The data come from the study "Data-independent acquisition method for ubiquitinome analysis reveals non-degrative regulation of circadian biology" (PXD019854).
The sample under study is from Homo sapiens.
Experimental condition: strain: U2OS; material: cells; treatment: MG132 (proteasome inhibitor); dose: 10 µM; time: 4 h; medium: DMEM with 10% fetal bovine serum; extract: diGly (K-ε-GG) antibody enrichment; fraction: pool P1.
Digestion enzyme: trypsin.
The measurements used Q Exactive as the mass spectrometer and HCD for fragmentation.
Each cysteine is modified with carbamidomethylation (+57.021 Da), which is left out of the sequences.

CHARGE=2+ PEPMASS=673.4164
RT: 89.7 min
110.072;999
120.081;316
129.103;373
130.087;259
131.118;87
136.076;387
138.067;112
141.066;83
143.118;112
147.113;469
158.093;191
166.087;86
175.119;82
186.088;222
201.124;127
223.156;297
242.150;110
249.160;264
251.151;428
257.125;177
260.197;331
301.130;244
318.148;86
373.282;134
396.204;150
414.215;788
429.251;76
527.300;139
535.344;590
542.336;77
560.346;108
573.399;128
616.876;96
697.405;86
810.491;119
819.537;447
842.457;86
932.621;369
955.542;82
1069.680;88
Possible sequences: {"IYHLFVSLLLK": 0.99}
Modified residues: none | Calculated mass: 1344.8169 Da | Mass error: +1.0 ppm | Explained intensity: 81% | Cleavages seen: 8 of 10 | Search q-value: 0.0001 | Source protein: Serine-protein kinase ATM (ATM, Q13315) | Species: Homo sapiens | Order not fixed by the main ion series: F5-V6, S7-L8
Peak annotations: [(147.113, "y1"), (260.197, "y2"), (373.282, "y3"), (573.399, "y5"), (819.537, "y7"), (932.621, "y8"), (1069.680, "y9"), (535.344, "y9^2"), (616.876, "y10^2"), (414.215, "b3"), (527.300, "b4"), (129.103, "y1-18"), (130.087, "y1-17"), (396.204, "b3-18"), (842.457, "b7-18"), (955.542, "b8-18"), (249.160, "a2"), (201.124, "int SL"), (223.156, "int HL-28"), (251.151, "int HL"), (301.130, "int YH"), (110.072, "H immonium"), (120.081, "F immonium"), (136.076, "Y immonium")]